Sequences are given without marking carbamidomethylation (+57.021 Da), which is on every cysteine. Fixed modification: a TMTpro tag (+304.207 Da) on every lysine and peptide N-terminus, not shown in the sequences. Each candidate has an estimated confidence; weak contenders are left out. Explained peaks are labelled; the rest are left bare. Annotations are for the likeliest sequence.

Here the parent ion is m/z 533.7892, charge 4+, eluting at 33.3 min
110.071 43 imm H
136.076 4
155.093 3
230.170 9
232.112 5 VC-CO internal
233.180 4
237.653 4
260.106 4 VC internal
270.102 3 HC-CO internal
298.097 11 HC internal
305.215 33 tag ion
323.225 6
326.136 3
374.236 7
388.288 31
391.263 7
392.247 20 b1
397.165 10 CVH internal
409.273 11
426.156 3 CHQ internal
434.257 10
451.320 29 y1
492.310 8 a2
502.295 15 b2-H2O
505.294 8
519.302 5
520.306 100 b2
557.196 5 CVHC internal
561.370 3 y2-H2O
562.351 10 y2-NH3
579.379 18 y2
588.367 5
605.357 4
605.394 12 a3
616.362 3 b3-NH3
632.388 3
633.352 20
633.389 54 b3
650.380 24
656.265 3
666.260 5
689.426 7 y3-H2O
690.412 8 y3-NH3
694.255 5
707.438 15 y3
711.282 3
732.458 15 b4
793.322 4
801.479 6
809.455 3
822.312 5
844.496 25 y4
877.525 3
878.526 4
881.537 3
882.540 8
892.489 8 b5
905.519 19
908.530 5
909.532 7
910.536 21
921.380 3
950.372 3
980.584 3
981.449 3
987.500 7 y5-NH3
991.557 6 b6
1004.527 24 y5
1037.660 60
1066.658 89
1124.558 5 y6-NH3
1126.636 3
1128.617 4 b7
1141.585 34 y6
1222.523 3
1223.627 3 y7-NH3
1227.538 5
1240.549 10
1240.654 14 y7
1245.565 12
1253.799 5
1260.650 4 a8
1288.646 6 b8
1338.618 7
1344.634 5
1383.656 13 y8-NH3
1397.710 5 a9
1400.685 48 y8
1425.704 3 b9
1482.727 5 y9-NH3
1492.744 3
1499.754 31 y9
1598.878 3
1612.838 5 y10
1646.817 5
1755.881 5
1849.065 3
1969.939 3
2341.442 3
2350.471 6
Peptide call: SQIVCVHCHQQK
Estimated confidence: confident, 99%
Molecular formula: C78[13C]14H152N24[15N]4O25S2
Precursor mass error: +0.0 ppm
Share of listed intensity explained: 57%
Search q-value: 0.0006
Source protein: Small G protein signaling modulator 2 (Sgsm2, A0A0U1RS33)
Species: Rattus norvegicus
Specificity: one end was not made by the enzyme

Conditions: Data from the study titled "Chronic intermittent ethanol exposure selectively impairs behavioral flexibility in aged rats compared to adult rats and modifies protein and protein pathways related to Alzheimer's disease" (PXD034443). The analysed material came from Rattus norvegicus. Young adult (8 weeks) and aged (70 weeks) rats received ethanol or water by gavage every other day ten times, then were tested for spatial memory and behavioral flexibility. Hippocampal proteomes and phosphoproteomes were compared between ethanol- and water-treated rats within each age group using TMTpro multiplexing, with one plex per age group fractionated into many runs. For digestion, trypsin was used. These spectra were measured on Q Exactive HF.